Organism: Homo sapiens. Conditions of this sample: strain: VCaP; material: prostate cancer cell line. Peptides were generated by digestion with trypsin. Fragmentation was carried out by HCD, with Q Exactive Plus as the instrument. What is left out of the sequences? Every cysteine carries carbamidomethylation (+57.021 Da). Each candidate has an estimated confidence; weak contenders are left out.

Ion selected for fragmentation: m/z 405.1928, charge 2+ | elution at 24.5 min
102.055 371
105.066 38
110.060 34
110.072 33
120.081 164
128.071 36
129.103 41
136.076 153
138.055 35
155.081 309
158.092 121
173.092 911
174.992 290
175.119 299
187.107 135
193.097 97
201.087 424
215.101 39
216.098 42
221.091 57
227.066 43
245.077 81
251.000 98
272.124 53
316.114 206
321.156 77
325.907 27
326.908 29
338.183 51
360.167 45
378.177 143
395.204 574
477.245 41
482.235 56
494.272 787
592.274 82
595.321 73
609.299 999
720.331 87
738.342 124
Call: AEDVGYR, probability 0.99
PTMs: none
Chemical formula: C34H52N10O13
Theoretical neutral mass: 808.3715 Da
Precursor mass error: -0.6 ppm
Matched intensity: 82%
Bond coverage: 6 of 6
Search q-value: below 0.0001
Source protein: U3 small nucleolar RNA-associated protein 14 homolog A (UTP14A, Q9BVJ6)
Residues: 734-740
Taxon: Homo sapiens
Explained peaks:
m/z 102.055: imm(E)
m/z 136.076: imm(Y)
m/z 158.092: y_1-NH3
m/z 173.092: a_2
m/z 175.119: y_1
m/z 187.107: DV-CO internal
m/z 193.097: GY-CO internal
m/z 201.087: b_2
m/z 215.101: DV internal
m/z 221.091: GY internal
m/z 227.066: ED-H2O internal
m/z 245.077: ED internal
m/z 272.124: DVG internal
m/z 316.114: b_3
m/z 321.156: y_2-NH3
m/z 338.183: y_2
m/z 378.177: y_3-NH3
m/z 395.204: y_3
m/z 477.245: y_4-NH3
m/z 494.272: y_4
m/z 592.274: y_5-NH3
m/z 609.299: y_5
m/z 720.331: y_6-H2O
m/z 738.342: y_6